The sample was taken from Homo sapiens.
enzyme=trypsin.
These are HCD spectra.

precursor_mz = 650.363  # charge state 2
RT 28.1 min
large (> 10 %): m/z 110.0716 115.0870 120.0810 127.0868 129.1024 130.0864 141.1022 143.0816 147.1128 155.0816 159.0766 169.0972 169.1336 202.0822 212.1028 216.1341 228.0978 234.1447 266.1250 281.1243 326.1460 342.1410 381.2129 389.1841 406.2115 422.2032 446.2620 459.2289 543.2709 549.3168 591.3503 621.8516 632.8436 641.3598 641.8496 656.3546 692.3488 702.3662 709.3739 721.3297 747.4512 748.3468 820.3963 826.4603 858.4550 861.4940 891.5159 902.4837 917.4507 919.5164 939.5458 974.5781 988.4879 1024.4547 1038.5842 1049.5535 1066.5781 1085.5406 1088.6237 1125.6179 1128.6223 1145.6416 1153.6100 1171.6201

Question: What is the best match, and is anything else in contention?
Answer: GPGNLNRPIFSK (prob. 0.99)

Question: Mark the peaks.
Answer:
y2	234.1447
y7	861.4940
y10	1145.6416
b10	1066.5781
y1-H2O	129.1024
y1	147.1128
a2	127.0868
precursor-NH3^2	641.8496
y3	381.2129
y8	974.5781
b9	919.5164
a10	1038.5842
a9	891.5159
Imm-F	120.0810
b2	155.0816
y1-NH3	130.0864
b7	709.3739
y11^2	621.8516
y5	591.3503
y9	1088.6237
y2-H2O	216.1341
b11	1153.6100
b5-NH3	422.2032
a11	1125.6179
b4	326.1460
b9-NH3	902.4837
precursor-H2O^2	641.3598
y6	747.4512
b3	212.1028
y10-NH3	1128.6223
b7-NH3	692.3488
b10-NH3	1049.5535

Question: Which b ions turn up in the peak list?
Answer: b2, b3, b4, b7, b9, b10 and b11.

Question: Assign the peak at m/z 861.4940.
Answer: The peak at m/z 861.4940 is y7: the last 7 residues (NRPIFSK), charge 1+.